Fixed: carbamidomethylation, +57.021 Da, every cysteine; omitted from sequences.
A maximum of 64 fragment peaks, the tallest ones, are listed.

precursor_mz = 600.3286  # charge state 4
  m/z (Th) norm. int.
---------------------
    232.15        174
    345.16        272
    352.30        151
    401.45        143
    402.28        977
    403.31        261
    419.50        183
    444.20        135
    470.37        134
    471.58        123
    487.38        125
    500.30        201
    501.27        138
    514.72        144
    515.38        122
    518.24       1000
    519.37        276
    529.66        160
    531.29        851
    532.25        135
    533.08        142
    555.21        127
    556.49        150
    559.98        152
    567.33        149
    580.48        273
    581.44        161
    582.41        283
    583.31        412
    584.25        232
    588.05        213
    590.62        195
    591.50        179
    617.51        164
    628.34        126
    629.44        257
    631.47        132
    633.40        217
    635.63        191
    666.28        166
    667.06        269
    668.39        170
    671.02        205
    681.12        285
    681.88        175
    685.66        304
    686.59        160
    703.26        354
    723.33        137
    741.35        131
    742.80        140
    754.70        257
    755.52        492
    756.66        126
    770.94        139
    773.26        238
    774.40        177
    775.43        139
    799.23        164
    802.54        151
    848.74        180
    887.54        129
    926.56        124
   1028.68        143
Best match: ATFVVDPQGIIQAIE[+14.0157]VTAEGIGR (prob. 0.85)
PTMs: methylation on E15
Calculated monoisotopic mass: 2397.2904 Da
Precursor mass error: -2.1 ppm
Matched intensity: 45%
Backbone bonds with an ion: 13 of 22
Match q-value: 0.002
Ion assignments:
y2	232.15
y3	345.16
y4	402.28
y5	531.29
y7	703.26
y8	802.54
y12^2	629.44
y13^2	685.66
y15^2	770.94
b5	518.24
b6	633.40
b10	1028.68
b12^2	635.63
b13^2	671.02
b15^2	799.23
b16^2	848.74
b5-H2O	500.30
y4+i	403.31
b5+i	519.37
y5+i	532.25

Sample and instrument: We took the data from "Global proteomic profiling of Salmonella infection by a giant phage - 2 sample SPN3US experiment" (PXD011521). The digesting enzyme was trypsin. The data come from LTQ Orbitrap Velos. Fragments were measured at unit resolution, so match them within 0.5 m/z.